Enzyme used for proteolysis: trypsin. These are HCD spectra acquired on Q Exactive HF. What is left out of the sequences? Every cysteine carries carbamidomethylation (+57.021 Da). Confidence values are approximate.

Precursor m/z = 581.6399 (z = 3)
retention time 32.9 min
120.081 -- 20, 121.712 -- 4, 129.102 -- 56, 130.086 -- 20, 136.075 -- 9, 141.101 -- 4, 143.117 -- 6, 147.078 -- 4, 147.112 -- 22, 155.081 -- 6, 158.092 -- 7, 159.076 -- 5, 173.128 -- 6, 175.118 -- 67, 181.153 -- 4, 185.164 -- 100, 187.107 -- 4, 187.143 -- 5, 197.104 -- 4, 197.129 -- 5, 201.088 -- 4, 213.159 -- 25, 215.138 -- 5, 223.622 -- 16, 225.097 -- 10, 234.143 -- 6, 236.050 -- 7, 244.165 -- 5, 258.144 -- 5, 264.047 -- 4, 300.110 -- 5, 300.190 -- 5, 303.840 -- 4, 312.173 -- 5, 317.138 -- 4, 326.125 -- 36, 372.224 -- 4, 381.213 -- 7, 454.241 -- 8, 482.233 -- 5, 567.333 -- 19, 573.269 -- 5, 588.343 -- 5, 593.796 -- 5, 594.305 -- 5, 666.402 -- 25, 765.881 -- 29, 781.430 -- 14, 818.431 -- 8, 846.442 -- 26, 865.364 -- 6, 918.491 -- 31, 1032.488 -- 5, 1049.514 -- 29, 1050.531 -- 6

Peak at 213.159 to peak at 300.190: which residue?
The gap comes to 87.031. The residue that fits is serine (S), residue mass 87.032.

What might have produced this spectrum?
LVSAVSHMHDVGVVHR, 99%

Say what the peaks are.
- y1, 175.12
- y2, 312.17
- y5, 567.33
- y6, 666.40
- y7, 781.43
- y8, 918.49
- y10++, 593.80
- y14++, 765.88
- b2, 213.16
- b3, 300.19
- y1-NH3, 158.09
- a2, 185.16
- int SA, 159.08
- int VS, 187.11
- int SH-CO, 197.10
- int SH, 225.10
- int VSA, 258.14

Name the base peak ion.
m/z 185.164 is a2: the first 2 residues (LV), charge 1+, minus CO.

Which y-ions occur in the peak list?
y1, y2, y5, y6, y7, y8, y10 and y14.

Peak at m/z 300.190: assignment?
That peak, m/z 300.190, is b3: the first 3 residues (LVS), charge 1+.